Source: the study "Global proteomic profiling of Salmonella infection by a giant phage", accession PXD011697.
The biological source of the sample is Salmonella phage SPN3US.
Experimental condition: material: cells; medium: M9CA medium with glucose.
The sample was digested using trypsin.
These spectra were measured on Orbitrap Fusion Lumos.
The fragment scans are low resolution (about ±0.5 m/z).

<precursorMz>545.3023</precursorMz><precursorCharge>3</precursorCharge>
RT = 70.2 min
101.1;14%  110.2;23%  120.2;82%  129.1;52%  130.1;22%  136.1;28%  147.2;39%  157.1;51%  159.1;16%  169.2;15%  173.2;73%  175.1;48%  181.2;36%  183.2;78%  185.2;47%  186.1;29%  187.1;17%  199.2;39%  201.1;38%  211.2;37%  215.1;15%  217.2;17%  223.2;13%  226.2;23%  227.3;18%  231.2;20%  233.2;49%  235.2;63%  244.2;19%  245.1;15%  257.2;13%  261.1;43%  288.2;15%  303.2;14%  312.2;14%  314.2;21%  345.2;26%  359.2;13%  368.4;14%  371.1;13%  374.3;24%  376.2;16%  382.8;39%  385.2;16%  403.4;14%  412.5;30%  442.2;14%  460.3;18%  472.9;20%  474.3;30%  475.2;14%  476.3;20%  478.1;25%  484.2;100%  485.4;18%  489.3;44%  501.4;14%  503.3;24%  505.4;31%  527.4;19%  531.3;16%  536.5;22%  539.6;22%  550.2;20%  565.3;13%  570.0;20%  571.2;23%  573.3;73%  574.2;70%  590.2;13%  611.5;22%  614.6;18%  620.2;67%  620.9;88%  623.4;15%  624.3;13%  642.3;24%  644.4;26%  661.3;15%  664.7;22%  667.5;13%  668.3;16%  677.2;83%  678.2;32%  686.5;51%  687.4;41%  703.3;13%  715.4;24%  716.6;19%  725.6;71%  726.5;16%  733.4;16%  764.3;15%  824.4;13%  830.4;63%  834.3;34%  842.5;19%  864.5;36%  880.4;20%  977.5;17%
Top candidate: IAPLTEGEHIVEAVR [very high]
Modifications: none | Precursor error: +0.9 ppm | Bond coverage: 11 of 14 | Observed mass: 1632.885 Da
Assignments: [(110.2, "immonium H"), (157.1, "a2 or y1-H2O"), (175.1, "y1"), (185.2, "b2"), (345.2, "y3"), (412.5, "y7++"), (474.3, "y4"), (484.2, "y13+++"), (505.4, "y9++"), (531.3, "b10++"), (539.6, "prec-H2O+++"), (570.0, "y10++"), (573.3, "y5"), (620.2, "y11++"), (677.2, "y12++"), (686.5, "y6"), (725.6, "y13++")]